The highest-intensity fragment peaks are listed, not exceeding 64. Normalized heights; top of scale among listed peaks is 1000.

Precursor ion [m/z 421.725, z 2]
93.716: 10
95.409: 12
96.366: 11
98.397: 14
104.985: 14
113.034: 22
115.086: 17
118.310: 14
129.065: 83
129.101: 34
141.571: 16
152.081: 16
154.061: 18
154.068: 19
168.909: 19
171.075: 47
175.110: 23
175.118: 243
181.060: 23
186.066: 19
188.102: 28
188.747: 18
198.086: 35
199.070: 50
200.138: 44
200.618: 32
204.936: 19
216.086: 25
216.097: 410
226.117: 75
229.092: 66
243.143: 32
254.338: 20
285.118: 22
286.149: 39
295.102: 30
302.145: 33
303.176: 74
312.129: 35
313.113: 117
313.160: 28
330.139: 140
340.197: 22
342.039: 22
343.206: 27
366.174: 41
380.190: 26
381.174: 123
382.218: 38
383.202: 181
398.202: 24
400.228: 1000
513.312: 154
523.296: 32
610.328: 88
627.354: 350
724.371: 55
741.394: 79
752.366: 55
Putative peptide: TNNIPQR (near certain)
PTMs: none
Formula: C34H59N13O12
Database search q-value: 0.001
Precursor neutral mass: 841.435 Da
Specificity: one end was not made by the enzyme
Order taken from the database: none
Marked peaks:
y(1) 175.118
a(2) 188.102
b(2)-H2O 198.086
b(2)-NH3 199.070
b(2) 216.097
PQ internal 226.117
NN internal 229.092
y(2)-NH3 286.149
a(3) 302.145
y(2) 303.176
b(3)-H2O 312.129
b(3)-NH3 313.113
b(3) 330.139
y(3)-H2O 382.218
y(3)-NH3 383.202
y(3) 400.228
y(4) 513.312
y(5)-NH3 610.328
y(5) 627.354
y(6)-NH3 724.371
y(6) 741.394

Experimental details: The digest was prepared with trypsin. The mass spectrometer used was Orbitrap Fusion Lumos, with HCD as the fragmentation method.